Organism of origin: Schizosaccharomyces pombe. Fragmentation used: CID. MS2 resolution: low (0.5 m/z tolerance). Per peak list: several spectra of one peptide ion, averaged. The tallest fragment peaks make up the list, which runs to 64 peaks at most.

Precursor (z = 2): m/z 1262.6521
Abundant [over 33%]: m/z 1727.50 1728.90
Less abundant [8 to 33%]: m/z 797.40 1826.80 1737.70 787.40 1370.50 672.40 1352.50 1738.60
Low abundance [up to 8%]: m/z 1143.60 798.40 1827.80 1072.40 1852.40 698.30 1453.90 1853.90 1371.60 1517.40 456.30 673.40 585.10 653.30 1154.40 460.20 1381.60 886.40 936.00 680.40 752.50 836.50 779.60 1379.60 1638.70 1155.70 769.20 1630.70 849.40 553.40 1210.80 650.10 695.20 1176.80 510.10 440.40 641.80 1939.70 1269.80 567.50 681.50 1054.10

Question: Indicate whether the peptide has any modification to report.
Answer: No, nothing to report.

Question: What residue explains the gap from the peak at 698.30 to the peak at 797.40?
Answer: Observed 99.10, residue mass 99.07, matched to valine (V).

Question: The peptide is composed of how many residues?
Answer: Peptide length = 23 residues.

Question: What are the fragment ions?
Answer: 456.30 = b5 | 460.20 = y4 | 585.10 = b6 | 672.40 = y6 | 673.40 = y6 M+1 | 680.40 = b7-H2O | 681.50 = b7-H2O M+1 | 698.30 = b7 | 787.40 = y7 | 797.40 = b8 | 798.40 = b8 M+1 | 886.40 = y8 | 1072.40 = y9 | 1143.60 = y10 | 1154.40 = b11 | 1352.50 = y12-H2O | 1370.50 = y12 | 1371.60 = y12 M+1 | 1381.60 = b13 | 1638.70 = b15 | 1727.50 = y15 | 1737.70 = b16 | 1738.60 = b16 M+1 | 1826.80 = y16 | 1827.80 = y16 M+1

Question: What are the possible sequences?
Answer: IGVADEIVPLFNIAWVDPDSPEK
Confidence: 99%